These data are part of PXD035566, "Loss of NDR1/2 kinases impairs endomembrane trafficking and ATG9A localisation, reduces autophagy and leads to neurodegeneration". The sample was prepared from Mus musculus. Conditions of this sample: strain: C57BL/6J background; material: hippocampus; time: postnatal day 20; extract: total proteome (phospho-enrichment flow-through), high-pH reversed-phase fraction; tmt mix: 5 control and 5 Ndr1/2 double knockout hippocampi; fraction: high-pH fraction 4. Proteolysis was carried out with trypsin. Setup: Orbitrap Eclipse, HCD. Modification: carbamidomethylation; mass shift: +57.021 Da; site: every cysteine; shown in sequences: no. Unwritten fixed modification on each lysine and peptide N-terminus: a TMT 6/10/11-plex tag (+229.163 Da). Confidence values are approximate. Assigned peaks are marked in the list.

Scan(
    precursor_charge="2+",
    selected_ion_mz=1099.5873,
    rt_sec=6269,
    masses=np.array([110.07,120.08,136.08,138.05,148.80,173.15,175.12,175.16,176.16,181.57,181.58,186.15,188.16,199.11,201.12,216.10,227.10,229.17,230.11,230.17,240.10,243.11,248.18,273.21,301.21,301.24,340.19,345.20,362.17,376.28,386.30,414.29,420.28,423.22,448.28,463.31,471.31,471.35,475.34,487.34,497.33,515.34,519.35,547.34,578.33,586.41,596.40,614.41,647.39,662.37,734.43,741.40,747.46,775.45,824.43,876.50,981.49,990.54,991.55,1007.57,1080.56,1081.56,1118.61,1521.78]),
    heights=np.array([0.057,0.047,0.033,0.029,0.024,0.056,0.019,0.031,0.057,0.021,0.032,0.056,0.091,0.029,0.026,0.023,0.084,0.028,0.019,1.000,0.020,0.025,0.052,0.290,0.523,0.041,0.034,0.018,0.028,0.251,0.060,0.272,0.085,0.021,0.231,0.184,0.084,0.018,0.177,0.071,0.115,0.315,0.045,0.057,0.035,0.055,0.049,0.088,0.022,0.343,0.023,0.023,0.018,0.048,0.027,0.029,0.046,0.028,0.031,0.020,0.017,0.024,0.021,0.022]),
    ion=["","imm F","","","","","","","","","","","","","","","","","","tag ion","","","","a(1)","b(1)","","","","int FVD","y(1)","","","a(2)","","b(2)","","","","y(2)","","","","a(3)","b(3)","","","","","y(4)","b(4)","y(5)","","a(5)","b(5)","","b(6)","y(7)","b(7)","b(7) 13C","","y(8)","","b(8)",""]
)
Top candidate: AFVDLTNQVSCSGDVK [90%]
Modified residues: only the fixed ones
Molecular formula: C89[13C]8H158N22[15N]2O31S
Monoisotopic mass: 2197.1455 Da
Precursor error: +6.6 ppm
Bonds covered: 13 of 15
Protein: Phosphoacetylglucosamine mutase (Pgm3, Q9CYR6)
Neutral mass: 2197.160 Da